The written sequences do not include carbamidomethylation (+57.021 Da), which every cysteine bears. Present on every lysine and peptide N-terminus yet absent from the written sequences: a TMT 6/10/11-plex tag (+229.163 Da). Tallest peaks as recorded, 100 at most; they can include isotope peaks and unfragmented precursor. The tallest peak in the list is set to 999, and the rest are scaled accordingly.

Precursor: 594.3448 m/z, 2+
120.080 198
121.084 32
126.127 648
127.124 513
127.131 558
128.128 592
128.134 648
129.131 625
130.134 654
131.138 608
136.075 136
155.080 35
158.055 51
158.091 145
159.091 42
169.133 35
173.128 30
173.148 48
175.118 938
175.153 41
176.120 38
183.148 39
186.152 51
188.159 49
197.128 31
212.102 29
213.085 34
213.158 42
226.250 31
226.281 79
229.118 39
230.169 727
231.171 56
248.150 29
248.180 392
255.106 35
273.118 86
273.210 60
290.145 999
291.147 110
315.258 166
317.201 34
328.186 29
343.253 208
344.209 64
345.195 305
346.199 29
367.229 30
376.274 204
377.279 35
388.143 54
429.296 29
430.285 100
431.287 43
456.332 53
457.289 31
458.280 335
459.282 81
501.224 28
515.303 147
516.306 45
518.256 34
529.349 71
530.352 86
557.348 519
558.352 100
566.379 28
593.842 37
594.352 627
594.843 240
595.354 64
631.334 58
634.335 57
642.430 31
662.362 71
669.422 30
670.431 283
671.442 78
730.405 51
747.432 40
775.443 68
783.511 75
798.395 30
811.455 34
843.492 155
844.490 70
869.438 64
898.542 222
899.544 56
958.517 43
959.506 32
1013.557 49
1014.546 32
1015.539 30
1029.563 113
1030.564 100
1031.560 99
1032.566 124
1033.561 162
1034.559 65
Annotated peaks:
- 175.118: y1
- 290.145: y2
- 518.256: y4
- 631.334: y5
- 730.405: y6
- 843.492: y7
- 345.195: b1
- 458.280: b2
- 557.348: b3
- 670.431: b4
- 783.511: b5
- 898.542: b6
- 1013.557: b7
- 158.091: y1-NH3
- 273.118: y2-NH3
- 388.143: y3-NH3
- 501.224: y4-NH3
- 317.201: a1
- 430.285: a2
- 529.349: a3
- 213.158: LV internal
- 229.118: ID internal
- 230.169: tag ion
- 126.127: reporter
- 127.124: reporter
- 127.131: reporter
- 128.128: reporter
- 128.134: reporter
- 129.131: reporter
- 130.134: reporter
- 131.138: reporter
- 176.120: y1 isotope
- 231.171: tag ion isotope
- 291.147: y2 isotope
- 346.199: b1 isotope
- 431.287: a2 isotope
- 459.282: b2 isotope
- 558.352: b3 isotope
- 844.490: y7 isotope
- 899.544: b6 isotope
Matches: {"DLVIIDDR": "firm"}
Molecular formula: C49[13C]4H91N12[15N]O17 | Calculated monoisotopic mass: 1186.6760 Da | Share of listed intensity explained: 69% | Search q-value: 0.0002 | Species: Homo sapiens | Precursor neutral mass: 1186.675 Da

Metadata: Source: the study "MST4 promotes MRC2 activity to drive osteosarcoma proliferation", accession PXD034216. Origin (species): Homo sapiens. Sample details: strain: SaOS-2; material: osteosarcoma cells; tmt mix: MST4 overexpression and empty vector control, three replicates each. The enzyme used for digestion was trypsin. Instrument: Orbitrap Fusion; fragmentation: HCD.